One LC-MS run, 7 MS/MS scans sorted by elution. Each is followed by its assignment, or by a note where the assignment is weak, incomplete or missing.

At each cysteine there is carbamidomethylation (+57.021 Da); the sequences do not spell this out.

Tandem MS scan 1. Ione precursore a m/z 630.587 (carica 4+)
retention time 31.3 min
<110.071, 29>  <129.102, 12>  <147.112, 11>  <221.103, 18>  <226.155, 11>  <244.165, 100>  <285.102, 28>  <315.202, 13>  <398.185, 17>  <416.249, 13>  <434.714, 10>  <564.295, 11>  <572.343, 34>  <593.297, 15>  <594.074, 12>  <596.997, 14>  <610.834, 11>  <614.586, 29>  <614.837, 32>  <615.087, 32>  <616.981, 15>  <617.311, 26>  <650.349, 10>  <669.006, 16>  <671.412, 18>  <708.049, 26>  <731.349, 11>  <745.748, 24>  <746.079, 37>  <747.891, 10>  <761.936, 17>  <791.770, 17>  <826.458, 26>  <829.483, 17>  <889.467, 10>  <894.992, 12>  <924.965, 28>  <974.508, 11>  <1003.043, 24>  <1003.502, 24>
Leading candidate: M(+15.99)HLYGLHEGQRVGPVSAVGVTAPK
How sure: 99%
Molecular formula: C111H179N33O32S
Matched peaks: 110.071: imm. H, 129.102: y1-H2O+, 147.112: y1+, 221.103: b2-CH4SO+, 226.155: y2-H2O+, 244.165: y2+, 285.102: b2+, 315.202: y3+, 398.185: b3+, 416.249: y4+, 434.714: b7++, 564.295: b15+++, 572.343: y6+, 593.297: b16+++, 596.997: y18+++, 614.586: precursor-CH4SO++++, 614.837: precursor-CH4SO++++ isotope, 615.087: precursor-CH4SO++++ 2nd isotope, 616.981: b17+++, 617.311: b17+++ isotope, 669.006: b19+++, 671.412: y7+, 708.049: y21+++, 731.349: b6+, 745.748: y22+++, 746.079: y22+++ isotope, 761.936: y16++, 826.458: y17++, 829.483: y9+, 894.992: y18++, 924.965: b17++, 974.508: b18++

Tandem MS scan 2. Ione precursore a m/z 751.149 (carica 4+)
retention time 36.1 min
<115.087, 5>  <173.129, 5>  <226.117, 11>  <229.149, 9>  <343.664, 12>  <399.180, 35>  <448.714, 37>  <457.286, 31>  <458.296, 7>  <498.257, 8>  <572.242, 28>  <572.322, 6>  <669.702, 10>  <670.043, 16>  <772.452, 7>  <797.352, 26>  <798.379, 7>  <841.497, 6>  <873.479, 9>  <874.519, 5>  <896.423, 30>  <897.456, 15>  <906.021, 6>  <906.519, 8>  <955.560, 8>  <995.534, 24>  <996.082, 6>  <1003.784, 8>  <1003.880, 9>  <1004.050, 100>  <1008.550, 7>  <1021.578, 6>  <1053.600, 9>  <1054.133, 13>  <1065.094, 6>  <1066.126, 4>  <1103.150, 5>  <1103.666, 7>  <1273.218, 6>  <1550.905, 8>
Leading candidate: DRDGQPQVVPVEGPQRSAVITSLDPGRK
How sure: 90%
Molecular formula: C127H213N41O43
Matched peaks: 226.117: int QP, 229.149: y4++, 399.180: b7++, 448.714: b8++, 457.286: y4+, 498.257: b9++, 572.242: b5+, 572.322: y5+, 669.702: y19+++, 797.352: b7+, 873.479: y8+, 896.423: b8+, 995.534: y19-NH3++, 1004.050: y19++, 1053.600: y20++

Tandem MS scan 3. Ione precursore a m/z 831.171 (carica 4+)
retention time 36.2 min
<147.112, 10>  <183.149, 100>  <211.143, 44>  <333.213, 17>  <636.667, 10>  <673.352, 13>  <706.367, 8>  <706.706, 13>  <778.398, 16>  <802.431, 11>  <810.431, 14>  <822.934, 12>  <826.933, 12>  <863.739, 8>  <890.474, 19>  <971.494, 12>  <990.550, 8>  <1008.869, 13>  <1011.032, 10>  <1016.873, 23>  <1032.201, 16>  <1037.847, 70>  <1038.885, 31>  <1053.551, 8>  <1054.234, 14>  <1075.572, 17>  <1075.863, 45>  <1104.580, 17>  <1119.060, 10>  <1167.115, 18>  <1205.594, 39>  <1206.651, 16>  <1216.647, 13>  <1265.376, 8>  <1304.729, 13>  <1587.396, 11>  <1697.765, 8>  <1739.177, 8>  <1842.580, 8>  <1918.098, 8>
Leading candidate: PISINYRTEIDKPSQM(+15.99)QVTDVQDNSISVK
How sure: 60%
Matched peaks: 147.112: y1+, 183.149: a2+, 211.143: b2+, 333.213: y3+, 706.367: b18+++, 706.706: b18+++ isotope, 778.398: b20+++, 890.474: y8+, 1037.847: y27+++, 1205.594: y11+

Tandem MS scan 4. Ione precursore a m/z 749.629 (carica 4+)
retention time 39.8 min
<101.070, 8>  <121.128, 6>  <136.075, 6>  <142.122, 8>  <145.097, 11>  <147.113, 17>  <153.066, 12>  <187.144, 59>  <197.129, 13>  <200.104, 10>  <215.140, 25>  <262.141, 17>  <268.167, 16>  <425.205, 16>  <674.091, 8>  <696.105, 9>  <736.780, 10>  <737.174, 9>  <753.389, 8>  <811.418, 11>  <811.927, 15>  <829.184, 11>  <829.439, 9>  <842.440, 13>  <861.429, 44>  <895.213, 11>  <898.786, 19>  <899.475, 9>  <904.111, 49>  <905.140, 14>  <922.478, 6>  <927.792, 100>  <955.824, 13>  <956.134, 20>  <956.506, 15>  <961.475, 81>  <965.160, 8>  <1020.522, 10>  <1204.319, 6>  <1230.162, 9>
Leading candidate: ITAQGQYELRVDLRDHGETAFAVYDK
How sure: 90%
Molecular formula: C132H203N37O43
Matched peaks: 101.070: imm. Q, 136.075: imm. Y, 147.113: y1+, 187.144: a2+, 197.129: b2-H2O+, 200.104: int AQ, 215.140: b2+, 262.141: y2+, 268.167: b3-H2O+, 425.205: y3+, 861.429: y22+++, 904.111: y23+++, 927.792: y24+++, 961.475: y25+++

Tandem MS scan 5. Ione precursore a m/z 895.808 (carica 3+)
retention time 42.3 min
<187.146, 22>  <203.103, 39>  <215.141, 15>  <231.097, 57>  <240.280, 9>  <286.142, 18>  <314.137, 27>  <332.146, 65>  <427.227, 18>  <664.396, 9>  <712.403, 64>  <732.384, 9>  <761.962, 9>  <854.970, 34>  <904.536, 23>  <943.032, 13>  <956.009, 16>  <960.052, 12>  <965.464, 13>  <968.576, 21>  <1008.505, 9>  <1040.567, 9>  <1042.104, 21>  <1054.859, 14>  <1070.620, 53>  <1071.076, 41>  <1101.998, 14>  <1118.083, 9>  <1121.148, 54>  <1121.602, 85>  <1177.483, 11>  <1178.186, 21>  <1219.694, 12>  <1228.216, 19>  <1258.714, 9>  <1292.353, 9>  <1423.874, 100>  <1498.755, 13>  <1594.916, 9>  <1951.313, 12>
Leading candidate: TETITGFQVDAVPANGQTPIQRTIK
How sure: 60%
Matched peaks: 203.103: a2+, 231.097: b2+, 286.142: int VDA, 314.137: b3-H2O+, 332.146: b3+, 427.227: b4-H2O+, 712.403: y13++, 854.970: y16++

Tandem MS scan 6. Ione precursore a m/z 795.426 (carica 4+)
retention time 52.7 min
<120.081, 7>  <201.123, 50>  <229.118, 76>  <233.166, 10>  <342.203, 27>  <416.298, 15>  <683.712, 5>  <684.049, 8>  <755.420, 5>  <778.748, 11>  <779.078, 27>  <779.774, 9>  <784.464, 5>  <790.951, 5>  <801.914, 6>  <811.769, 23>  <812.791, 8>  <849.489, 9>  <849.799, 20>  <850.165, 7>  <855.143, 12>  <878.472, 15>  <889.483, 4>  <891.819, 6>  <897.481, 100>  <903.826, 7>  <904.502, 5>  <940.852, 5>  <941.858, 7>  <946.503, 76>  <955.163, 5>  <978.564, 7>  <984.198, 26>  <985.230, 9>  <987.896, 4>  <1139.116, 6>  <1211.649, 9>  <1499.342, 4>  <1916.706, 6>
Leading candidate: DLLFGSIVAVDEPTRPIYRFTQEDLRK
How sure: 90%
Molecular formula: C144H228N38O43
Matched peaks: 120.081: imm. F, 201.123: a2+, 229.118: b2+, 342.203: b3+, 416.298: y3+, 778.748: y19+++, 779.078: y19+++ isotope, 811.769: y20+++, 878.472: y22+++, 889.483: y7+, 897.481: y23+++, 946.503: y24+++, 984.198: y25+++

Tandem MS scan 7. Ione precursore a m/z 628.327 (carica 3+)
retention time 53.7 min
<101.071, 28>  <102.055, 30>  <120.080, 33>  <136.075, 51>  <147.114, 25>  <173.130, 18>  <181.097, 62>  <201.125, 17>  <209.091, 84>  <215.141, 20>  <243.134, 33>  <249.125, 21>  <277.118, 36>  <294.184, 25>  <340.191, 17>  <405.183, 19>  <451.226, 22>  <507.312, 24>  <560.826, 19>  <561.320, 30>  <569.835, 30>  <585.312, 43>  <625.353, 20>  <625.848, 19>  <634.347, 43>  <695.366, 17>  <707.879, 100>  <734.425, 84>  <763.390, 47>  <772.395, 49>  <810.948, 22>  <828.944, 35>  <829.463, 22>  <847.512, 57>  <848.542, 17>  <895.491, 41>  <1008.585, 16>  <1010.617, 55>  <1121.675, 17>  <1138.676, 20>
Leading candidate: EPLEFEQYLNLRFGK
How sure: 99%
Molecular formula: C88H131N21O25
Matched peaks: 101.071: imm. Q, 102.055: a1+, 120.080: imm. F, 136.075: imm. Y, 147.114: y1+, 209.091: b2-H2O+, 215.141: int LE-CO, 243.134: int LE, 249.125: int EF-CO, 277.118: int EF, 340.191: b3+, 451.226: b4-H2O+, 507.312: y4+, 585.312: y14+++, 634.347: y10++, 707.879: y11++, 734.425: y6+, 763.390: y12-H2O++, 772.395: y12++, 828.944: y13++, 847.512: y7+

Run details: Sample origin: Homo sapiens. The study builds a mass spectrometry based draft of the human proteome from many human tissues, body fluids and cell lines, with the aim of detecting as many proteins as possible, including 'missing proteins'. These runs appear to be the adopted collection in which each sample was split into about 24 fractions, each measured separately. Proteins were subjected to digestion with trypsin. Fragmented by HCD.